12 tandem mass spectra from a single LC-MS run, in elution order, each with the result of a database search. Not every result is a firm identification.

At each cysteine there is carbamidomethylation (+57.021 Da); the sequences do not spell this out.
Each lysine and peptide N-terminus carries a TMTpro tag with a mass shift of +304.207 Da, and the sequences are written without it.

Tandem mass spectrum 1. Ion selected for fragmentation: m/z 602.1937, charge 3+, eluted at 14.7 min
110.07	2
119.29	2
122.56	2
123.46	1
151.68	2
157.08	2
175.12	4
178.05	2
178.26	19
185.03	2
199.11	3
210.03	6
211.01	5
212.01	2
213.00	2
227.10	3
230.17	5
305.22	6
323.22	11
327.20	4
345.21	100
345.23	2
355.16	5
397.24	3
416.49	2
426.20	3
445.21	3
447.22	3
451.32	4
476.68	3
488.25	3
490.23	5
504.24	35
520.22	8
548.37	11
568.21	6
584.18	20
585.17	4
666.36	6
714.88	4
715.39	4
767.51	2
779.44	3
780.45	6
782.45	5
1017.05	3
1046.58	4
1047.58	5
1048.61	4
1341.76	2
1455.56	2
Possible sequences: not identified
Precursor neutral mass: 1803.559 Da

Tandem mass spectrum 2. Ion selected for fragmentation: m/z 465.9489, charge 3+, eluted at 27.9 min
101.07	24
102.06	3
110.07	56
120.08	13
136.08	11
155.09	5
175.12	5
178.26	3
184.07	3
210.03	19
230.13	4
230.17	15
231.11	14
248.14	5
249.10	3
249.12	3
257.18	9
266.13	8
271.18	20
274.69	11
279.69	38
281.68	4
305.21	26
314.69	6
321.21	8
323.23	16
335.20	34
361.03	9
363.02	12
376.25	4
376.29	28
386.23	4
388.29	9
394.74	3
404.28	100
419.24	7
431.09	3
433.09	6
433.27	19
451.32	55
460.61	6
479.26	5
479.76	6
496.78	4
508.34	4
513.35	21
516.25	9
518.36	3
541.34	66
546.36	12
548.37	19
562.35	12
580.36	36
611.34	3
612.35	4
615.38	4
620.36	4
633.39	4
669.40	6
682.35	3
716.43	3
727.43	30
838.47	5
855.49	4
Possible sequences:
1. VHSYPGK, weak
Precursor neutral mass: 1394.825 Da
Fragment assignments: 451.32 y1 +K | 508.34 y2 +G | 855.49 y5 +SYP | 496.78 y6(2+) +H | 404.28 b1 +V | 541.34 b2 +H | 271.18 b2(2+) | 838.47 y5-NH3 | 419.24 y5-H2O(2+) | 376.29 a1 | 513.35 a2 | 110.07 H immonium | 136.08 Y immonium | 305.21 intact tag

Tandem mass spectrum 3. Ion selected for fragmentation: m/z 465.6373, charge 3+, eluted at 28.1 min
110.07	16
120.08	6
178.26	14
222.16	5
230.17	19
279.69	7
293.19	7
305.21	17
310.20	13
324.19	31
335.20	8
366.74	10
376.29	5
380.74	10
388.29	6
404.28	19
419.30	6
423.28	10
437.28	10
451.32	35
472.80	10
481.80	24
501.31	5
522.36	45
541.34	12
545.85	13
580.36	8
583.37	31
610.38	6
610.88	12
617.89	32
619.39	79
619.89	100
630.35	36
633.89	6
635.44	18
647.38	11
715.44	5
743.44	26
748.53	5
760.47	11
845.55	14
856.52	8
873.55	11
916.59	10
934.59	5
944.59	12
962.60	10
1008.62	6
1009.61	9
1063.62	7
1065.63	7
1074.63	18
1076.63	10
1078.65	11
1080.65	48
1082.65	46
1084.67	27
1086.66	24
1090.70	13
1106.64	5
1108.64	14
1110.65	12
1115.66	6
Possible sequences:
1. RGEIIAK, moderate
Precursor neutral mass: 1393.890 Da
Fragment assignments: 451.32 y1 +K | 522.36 y2 +A | 635.44 y3 +I | 748.53 y4 +I | 293.19 y5(3+) +E | 934.59 y6 +G | 647.38 b3 +RGE | 324.19 b3(2+) | 760.47 b4 +I | 380.74 b4(2+) | 873.55 b5 +I | 437.28 b5(2+) | 944.59 b6 +A | 472.80 b6(2+) | 501.31 b2-NH3 | 630.35 b3-NH3 | 743.44 b4-NH3 | 856.52 b5-NH3 | 619.39 a3 | 845.55 a5 | 916.59 a6 | 305.21 intact tag

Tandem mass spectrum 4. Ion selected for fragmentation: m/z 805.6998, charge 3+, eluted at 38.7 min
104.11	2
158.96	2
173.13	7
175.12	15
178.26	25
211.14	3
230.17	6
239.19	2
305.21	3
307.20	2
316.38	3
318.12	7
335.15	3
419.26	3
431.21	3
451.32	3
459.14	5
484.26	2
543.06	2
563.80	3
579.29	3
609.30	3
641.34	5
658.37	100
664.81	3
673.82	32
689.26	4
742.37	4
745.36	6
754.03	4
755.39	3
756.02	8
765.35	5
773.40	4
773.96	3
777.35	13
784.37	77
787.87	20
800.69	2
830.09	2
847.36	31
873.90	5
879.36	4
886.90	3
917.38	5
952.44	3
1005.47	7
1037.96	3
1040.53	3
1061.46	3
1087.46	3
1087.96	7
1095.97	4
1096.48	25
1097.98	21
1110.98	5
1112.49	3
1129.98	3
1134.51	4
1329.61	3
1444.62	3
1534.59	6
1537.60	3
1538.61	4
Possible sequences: not identified
Precursor neutral mass: 2414.078 Da

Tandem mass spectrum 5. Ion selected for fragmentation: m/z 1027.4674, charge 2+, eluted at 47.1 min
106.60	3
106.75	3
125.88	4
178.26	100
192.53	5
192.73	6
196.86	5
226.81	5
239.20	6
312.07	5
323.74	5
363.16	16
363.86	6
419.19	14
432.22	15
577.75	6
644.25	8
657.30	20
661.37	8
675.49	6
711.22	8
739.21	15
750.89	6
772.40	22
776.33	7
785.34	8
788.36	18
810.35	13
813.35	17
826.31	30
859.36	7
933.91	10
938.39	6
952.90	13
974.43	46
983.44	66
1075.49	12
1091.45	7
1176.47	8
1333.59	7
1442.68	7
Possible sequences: no confident match
Precursor neutral mass: 2052.920 Da

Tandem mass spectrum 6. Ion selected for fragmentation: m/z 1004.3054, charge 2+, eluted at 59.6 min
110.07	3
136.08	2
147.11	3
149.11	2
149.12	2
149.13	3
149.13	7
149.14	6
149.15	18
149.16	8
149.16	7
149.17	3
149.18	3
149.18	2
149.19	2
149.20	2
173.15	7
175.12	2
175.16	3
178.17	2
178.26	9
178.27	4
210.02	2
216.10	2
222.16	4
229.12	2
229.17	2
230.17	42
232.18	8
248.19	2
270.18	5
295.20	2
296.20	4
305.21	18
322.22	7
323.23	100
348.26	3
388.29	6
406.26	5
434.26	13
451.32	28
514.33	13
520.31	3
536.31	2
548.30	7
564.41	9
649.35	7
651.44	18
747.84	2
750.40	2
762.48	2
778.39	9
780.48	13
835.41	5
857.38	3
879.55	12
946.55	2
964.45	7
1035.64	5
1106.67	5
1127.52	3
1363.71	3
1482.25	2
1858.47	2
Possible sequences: no confident match
Precursor neutral mass: 2006.596 Da

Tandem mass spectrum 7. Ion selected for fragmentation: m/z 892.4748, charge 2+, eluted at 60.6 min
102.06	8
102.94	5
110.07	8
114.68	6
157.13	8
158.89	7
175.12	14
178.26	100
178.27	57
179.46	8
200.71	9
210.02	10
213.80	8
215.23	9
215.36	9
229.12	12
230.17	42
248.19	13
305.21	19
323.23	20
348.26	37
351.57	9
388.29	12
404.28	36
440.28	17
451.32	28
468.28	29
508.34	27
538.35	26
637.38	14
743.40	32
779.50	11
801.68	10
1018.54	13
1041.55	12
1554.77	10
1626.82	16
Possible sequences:
1. YFQFQEEGK, moderate
Precursor neutral mass: 1782.935 Da
Fragment assignments: 451.32 y1 +K | 508.34 y2 +G | 637.38 y3 +E | 1041.55 y6 +FQE | 468.28 b1 +Y | 743.40 b3 +FQ | 1018.54 b5 +FQ | 440.28 a1 | 102.06 E immonium | 305.21 intact tag

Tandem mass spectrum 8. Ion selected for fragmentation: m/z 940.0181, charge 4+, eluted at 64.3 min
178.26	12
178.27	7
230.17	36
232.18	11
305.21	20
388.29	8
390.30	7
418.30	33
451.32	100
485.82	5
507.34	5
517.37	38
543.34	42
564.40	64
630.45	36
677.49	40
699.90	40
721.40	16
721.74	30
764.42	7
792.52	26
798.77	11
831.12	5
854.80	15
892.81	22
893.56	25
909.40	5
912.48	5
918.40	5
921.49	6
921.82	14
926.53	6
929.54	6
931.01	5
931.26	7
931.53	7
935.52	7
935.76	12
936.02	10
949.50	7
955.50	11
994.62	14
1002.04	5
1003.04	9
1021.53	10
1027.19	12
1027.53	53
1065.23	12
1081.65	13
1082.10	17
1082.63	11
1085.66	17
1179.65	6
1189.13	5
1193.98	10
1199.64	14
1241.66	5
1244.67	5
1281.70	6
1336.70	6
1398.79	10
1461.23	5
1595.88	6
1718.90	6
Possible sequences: unknown
Precursor neutral mass: 3756.043 Da

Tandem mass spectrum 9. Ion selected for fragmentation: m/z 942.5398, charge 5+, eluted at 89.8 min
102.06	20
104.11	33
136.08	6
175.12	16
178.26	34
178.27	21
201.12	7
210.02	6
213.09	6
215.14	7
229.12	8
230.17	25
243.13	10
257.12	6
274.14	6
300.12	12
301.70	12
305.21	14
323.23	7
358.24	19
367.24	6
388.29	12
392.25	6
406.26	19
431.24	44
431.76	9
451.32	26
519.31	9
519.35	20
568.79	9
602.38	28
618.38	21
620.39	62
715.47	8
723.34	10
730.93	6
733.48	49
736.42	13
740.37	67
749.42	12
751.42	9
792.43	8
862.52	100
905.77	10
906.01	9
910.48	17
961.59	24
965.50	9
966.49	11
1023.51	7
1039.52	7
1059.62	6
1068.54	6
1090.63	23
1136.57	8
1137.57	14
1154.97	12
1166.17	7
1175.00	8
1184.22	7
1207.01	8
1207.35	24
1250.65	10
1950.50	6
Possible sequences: unidentified
Precursor neutral mass: 4707.663 Da

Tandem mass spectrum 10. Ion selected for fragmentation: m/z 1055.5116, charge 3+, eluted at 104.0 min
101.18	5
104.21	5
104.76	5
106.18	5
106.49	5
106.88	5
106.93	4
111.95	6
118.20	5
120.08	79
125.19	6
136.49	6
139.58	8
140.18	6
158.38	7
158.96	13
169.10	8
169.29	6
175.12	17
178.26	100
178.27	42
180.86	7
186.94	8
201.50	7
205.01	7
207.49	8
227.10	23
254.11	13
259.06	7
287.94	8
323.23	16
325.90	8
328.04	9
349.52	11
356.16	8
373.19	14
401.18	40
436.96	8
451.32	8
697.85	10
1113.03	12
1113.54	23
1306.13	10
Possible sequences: no peptide assigned
Precursor neutral mass: 3163.513 Da

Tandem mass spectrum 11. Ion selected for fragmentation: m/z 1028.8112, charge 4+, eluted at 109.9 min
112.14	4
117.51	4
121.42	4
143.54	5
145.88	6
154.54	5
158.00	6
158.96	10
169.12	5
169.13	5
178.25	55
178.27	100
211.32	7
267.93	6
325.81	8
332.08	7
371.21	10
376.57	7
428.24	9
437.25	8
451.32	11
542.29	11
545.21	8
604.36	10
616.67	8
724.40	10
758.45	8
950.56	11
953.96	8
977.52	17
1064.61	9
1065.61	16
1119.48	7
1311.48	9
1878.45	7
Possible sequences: not identified
Precursor neutral mass: 4111.216 Da

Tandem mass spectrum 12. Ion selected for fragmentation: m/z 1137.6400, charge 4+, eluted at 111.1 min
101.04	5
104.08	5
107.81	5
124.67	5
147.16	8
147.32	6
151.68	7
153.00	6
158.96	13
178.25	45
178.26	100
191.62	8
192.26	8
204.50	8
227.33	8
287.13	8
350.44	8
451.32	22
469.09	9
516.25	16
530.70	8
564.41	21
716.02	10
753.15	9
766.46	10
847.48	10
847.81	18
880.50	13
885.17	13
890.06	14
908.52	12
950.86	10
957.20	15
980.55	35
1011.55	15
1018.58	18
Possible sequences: no reliable match
Precursor neutral mass: 4546.531 Da

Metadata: Species of origin: Mus musculus. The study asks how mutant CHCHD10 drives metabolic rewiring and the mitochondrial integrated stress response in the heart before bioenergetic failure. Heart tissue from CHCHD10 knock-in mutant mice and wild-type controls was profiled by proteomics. Sample details: material: heart. Cleaved with trypsin. MS instrument: Orbitrap Fusion Lumos | fragmentation: HCD.